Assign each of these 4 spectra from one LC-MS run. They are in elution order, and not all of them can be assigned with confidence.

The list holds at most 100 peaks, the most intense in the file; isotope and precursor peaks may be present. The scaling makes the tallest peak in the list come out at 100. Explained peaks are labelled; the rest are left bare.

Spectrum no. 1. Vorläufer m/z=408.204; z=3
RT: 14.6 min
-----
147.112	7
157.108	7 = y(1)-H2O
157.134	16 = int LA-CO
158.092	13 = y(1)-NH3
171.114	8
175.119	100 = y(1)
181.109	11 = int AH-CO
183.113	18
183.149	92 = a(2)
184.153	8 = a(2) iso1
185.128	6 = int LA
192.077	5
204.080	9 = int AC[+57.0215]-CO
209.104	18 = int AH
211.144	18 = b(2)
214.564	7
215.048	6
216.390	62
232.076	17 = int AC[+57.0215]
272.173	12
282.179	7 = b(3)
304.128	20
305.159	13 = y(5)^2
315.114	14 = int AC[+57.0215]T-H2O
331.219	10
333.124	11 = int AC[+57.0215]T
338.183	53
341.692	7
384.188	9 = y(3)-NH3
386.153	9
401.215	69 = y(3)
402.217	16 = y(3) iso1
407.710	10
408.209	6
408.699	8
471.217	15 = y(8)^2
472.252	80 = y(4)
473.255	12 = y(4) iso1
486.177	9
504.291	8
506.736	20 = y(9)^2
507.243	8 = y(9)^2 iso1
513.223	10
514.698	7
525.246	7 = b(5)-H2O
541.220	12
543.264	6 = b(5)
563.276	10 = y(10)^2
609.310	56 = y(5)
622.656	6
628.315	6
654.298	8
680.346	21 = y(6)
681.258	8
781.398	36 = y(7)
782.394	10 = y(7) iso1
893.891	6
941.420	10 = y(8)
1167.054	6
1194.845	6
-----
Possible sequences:
1. PLAC[+57.0215]TAHAPER - 99%
Mods: carbamidomethylation on C4 | Intensity explained: 69% | Bond coverage: 9 of 10 | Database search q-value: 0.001

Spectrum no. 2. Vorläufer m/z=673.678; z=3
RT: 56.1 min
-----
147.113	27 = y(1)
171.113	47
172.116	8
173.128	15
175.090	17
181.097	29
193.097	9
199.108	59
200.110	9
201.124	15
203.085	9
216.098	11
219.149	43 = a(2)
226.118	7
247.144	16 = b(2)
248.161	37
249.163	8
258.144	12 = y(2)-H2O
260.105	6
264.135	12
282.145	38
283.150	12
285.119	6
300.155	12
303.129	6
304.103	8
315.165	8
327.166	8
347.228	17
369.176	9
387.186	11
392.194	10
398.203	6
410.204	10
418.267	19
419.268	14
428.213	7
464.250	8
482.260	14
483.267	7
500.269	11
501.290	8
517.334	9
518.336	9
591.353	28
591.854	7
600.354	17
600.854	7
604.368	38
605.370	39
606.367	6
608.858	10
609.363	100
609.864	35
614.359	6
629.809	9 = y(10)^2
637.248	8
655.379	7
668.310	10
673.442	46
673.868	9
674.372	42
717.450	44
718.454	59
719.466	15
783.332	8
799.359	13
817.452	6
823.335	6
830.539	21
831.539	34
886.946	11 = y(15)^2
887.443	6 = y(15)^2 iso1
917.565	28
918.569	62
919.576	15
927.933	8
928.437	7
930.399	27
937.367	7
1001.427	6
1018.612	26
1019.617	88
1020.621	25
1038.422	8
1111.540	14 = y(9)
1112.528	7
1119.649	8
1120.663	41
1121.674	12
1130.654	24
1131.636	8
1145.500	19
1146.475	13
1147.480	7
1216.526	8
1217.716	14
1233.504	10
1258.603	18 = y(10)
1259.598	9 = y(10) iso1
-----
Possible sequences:
1. VFTNSLVFGTSD[+57.0215]RVYEK - 30%
2. VFTNSLVFGTSDRVYE[+57.0215]K - 5%
Same sequence; the site is what is uncertain.

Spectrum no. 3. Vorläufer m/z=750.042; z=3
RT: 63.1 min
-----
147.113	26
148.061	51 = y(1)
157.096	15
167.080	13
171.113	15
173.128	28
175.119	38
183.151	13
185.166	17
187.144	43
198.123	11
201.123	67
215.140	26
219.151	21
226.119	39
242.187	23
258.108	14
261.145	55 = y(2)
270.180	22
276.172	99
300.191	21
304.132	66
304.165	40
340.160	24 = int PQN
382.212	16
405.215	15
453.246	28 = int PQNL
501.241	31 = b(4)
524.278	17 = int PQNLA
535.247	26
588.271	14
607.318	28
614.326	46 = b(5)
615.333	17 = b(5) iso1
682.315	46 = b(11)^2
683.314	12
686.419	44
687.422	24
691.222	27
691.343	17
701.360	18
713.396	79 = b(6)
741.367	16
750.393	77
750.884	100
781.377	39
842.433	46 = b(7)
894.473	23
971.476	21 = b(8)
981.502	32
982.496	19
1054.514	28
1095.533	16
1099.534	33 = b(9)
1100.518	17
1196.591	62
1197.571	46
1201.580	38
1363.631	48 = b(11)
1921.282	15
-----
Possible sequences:
1. RTNEIVEEQYTPQNLATLE - 99%
Mods: none | Intensity explained: 28% | Bond coverage: 9 of 18 | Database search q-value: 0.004 | Cleavage: one end was not made by the enzyme

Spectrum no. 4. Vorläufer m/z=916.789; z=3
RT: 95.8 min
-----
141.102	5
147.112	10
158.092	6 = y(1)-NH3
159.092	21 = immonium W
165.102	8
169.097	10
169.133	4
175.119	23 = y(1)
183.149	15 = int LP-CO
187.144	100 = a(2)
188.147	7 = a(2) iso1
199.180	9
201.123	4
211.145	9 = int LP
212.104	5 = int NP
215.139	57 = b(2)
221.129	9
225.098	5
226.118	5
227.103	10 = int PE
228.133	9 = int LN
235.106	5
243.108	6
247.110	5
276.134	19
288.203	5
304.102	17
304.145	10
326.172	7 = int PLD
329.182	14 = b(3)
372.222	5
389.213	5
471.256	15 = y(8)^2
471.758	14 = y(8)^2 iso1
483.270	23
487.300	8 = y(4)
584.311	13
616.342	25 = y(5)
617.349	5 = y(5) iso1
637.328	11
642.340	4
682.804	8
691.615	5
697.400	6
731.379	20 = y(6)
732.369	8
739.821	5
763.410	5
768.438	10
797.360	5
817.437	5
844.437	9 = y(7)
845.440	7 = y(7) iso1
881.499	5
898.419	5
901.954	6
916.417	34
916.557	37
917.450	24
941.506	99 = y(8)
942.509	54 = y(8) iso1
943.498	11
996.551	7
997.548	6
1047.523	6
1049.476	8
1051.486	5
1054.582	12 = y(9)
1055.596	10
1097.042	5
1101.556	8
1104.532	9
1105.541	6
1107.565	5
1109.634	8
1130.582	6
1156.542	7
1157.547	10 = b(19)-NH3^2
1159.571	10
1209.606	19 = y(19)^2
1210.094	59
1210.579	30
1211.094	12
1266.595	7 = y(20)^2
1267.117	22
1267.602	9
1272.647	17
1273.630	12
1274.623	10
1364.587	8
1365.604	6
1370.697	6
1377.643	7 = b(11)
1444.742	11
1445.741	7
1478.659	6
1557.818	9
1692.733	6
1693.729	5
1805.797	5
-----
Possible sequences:
1. TLNPEFNERFEWELPLDEALQR picked at isotope +2 - 90%
Mods: none | Intensity explained: 45% | Bond coverage: 10 of 21 | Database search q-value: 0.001

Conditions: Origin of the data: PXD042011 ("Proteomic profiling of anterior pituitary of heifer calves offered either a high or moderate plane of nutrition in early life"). The sample derives from Bos taurus. Experimental condition: material: anterior pituitary; time: 21 weeks of age. For digestion, trypsin was used. MS instrument: Q Exactive HF | fragmentation: HCD.